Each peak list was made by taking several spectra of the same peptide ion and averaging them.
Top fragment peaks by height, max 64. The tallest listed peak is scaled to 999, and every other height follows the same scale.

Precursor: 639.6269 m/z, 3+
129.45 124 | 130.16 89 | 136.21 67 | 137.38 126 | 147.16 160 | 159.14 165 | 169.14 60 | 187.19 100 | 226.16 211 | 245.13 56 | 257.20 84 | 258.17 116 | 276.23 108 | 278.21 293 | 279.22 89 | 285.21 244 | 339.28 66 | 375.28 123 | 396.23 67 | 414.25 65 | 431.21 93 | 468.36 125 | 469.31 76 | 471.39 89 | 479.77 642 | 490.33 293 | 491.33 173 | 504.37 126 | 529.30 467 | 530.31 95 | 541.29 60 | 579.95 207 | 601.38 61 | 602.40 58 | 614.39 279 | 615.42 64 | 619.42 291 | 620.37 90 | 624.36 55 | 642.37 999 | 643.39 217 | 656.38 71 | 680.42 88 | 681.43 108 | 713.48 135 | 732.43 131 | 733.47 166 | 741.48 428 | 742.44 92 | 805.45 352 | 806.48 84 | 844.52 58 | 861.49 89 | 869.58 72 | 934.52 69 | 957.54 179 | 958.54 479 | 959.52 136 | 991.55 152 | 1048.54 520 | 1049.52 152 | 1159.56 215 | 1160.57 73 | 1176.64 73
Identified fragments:
y1	147.16
y2	276.23
y3	375.28
y4	504.37
y5	619.42
y6	805.45
y7	934.52
y8	991.55
y9	1048.54
y10	1176.64
b2	285.21
b3	414.25
b4	529.30
b5	642.37
b6	741.48
b7	869.58
y1-NH3	130.16
y2-H2O	258.17
y5-H2O	601.38
y10-NH3	1159.56
y10-H2O++	579.95
b3-H2O	396.23
b5-H2O	624.36
a2	257.20
a5	614.39
a6	713.48
Imm-W	159.14
b4 iso1	530.31
y5 iso1	620.37
b5 iso1	643.39
b6 iso1	742.44
y6 iso1	806.48
y9 iso1	1049.52
y10-NH3 iso1	1160.57
Ranked matches:
1. HFEDLVQGGEWDEVEK - 99%
Modifications: none
Molecular formula: C85H121N21O30
Explained intensity: 60%
Cleavages seen: 14 of 15
Order taken from the database: H1-F2

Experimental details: Sample organism: Zea mays. MS/MS fragmentation: HCD. Fragments were measured at unit resolution, so match them within 0.5 m/z.